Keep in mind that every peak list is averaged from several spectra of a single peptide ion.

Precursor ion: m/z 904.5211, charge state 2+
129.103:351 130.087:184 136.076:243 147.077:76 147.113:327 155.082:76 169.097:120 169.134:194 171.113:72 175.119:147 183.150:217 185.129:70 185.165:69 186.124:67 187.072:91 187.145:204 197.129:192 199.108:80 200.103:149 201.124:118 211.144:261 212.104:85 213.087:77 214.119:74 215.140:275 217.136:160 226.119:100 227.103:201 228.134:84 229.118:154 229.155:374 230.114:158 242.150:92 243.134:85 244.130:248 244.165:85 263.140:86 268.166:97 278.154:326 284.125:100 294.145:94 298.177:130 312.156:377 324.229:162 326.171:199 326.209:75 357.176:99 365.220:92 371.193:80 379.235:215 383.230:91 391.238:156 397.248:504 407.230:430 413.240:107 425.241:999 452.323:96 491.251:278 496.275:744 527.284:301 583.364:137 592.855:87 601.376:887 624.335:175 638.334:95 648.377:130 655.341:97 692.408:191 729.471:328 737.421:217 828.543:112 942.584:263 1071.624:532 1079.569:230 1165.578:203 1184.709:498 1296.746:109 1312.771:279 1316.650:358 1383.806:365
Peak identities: y1 +K at 147.11 | y2 +M at 278.15 | y3 +L at 391.24 | y5 +PL at 601.38 | y6 +K at 729.47 | y7 +V at 828.54 | y8 +N at 942.58 | y9 +E at 1071.62 | y10 +L at 1184.71 | y10++ at 592.86 | y11 +Q at 1312.77 | y12 +A at 1383.81 | y12++ at 692.41 | b3 +Q[Gln->pyro-Glu]VT at 312.16 | b4 +I at 425.24 | b5 +A at 496.28 | b6 +Q at 624.34 | b7 +L at 737.42 | b10 +ENV at 1079.57 | y1-H2O at 129.10 | y1-NH3 at 130.09 | y11-NH3++ at 648.38 | b3-H2O at 294.15 | b4-H2O at 407.23 | a4 at 397.25 | int(PL-CO) at 183.15 | int(IA) at 185.13 | int(NV-CO) at 186.12 | int(TI-CO) at 187.15 | int(TI-H2O) at 197.13 | int(AQ) at 200.10 | int(VT) at 201.12 | int(PL) at 211.14 | int(NV) at 214.12 | int(TI) at 215.14 | int(QL) at 242.15 | int(LE) at 243.13 | int(PLL) at 324.23 | int(LEN) at 357.18 | int(QLE) at 371.19 | int(KPLL) at 452.32
Sequences that fit:
- Q[Gln->pyro-Glu]VTIAQLENVKPLLMK [0.99]
Modified residues: cyclisation to pyroglutamate on Q1
Share of listed intensity explained: 66%
Residues the ladder does not order: Q1-T3, P12-L13

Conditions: Material from Escherichia coli was analysed. Fragmentation mode: HCD.